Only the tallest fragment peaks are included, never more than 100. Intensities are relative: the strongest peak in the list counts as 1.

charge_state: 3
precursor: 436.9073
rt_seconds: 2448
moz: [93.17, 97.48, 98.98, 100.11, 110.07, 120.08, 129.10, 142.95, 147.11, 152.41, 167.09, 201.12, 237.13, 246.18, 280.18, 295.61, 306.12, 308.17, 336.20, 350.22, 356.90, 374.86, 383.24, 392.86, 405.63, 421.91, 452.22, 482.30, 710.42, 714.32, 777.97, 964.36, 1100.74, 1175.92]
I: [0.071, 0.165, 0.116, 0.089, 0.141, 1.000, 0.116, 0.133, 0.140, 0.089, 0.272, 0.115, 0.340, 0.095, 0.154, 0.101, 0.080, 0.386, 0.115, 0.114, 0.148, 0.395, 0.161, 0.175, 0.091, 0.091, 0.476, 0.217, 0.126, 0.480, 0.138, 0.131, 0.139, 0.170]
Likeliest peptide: H[Carbamidomethyl]LGSFDIVHVK (40%); [Carbamidomethyl]-HLGSFDIVHVK (35%); anything else (25%)
The peaks do not settle the modification site.
Ion assignments (first sequence): 110.07 imm(H) | 120.08 imm(F) | 129.10 y1-H2O | 147.11 y1 | 167.09 a1 | 237.13 internal VH | 246.18 y2 | 280.18 a2 | 308.17 b2 | 336.20 internal VHV | 350.22 internal IVH | 383.24 y3 | 452.22 b4 | 482.30 y4 | 710.42 y6 | 714.32 b6

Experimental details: Taxonomy: Paramecium tetraurelia. Digested with trypsin. Source instrument: timsTOF Pro 2.